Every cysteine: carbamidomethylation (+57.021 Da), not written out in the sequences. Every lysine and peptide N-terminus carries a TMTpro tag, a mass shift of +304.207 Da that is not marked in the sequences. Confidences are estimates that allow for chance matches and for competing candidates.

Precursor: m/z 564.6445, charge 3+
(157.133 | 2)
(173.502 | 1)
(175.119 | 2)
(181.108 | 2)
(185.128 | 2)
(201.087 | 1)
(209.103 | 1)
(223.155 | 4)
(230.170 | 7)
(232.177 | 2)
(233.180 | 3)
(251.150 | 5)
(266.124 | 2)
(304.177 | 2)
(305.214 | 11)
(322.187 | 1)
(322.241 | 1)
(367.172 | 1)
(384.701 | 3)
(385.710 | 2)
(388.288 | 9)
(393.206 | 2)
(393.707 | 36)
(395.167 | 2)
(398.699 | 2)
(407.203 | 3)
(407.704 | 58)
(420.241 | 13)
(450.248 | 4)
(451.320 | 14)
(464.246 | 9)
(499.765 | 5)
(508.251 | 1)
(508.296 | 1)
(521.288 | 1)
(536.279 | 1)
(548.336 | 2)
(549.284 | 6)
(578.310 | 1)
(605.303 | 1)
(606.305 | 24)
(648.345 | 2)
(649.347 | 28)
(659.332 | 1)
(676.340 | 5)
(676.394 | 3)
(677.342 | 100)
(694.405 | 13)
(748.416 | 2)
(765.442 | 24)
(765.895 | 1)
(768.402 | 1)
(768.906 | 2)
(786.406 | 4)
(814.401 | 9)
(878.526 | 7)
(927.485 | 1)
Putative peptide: DEGAHLAENK [firm]
Mods: only the fixed ones
Intensity explained: 80%
Bond coverage: 8 of 9
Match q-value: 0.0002
Neutral mass: 1690.912 Da
Ions assigned:
- y(1), 451.320
- y(3), 694.405
- y(4), 765.442
- y(5), 878.526
- y(6)++, 508.296
- b(1), 420.241
- b(2), 549.284
- b(3), 606.305
- b(4), 677.342
- b(5), 814.401
- b(5)++, 407.704
- b(6), 927.485
- b(6)++, 464.246
- b(7)++, 499.765
- y(2)-NH3, 548.336
- y(3)-H2O, 676.394
- y(4)-NH3, 748.416
- b(4)-H2O, 659.332
- b(5)-H2O++, 398.699
- a(2), 521.288
- a(3), 578.310
- a(4), 649.347
- a(5), 786.406
- int LA-CO, 157.133
- int AH-CO, 181.108
- int LA, 185.128
- int AE, 201.087
- int AH, 209.103
- int HL-CO, 223.155
- int HL, 251.150
- int GAH, 266.124
- int AHL, 322.187
- int EGAH, 395.167
- whole tag, 305.214

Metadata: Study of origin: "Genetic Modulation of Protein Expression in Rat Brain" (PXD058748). Species of origin: Rattus norvegicus. Experimental condition: material: whole brain. Cleaved with trypsin. For these measurements the instrument was Orbitrap Fusion and fragmentation was done by HCD.